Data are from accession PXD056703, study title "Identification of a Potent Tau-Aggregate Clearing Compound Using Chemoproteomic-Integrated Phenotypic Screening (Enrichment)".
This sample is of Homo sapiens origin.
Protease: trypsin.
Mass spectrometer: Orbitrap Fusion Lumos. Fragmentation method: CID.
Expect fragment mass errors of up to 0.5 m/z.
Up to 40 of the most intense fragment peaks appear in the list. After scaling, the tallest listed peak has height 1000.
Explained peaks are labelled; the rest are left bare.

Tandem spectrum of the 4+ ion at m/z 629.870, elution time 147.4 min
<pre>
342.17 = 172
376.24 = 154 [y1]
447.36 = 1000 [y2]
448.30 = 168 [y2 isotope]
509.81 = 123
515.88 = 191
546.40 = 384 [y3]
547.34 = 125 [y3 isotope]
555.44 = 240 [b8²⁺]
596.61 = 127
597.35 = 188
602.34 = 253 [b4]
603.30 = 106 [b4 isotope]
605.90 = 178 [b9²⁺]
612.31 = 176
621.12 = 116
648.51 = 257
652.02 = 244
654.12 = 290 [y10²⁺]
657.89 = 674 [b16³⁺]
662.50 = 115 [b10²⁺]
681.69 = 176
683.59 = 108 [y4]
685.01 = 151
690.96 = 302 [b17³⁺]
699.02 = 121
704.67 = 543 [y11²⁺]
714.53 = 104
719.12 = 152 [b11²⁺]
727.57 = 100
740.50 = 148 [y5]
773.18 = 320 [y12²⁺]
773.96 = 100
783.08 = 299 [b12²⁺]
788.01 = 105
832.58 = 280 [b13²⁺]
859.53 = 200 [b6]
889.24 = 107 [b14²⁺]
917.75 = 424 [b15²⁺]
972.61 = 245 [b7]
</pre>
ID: (tmt)-GLSDEQIHTILQVLGHVAK(tmt), 0.99
Molecular formula: C107[13C]8H192N28[15N]2O32
Calculated mass: 2515.4528 Da
Intensity explained: 74%
Cleavages seen: 14 of 18
From protein: E3 ubiquitin-protein ligase RNF25 (RNF25, Q96BH1)
Measured neutral mass: 2515.451 Da
Order not fixed by the main ion series: G1-D4, E5-Q6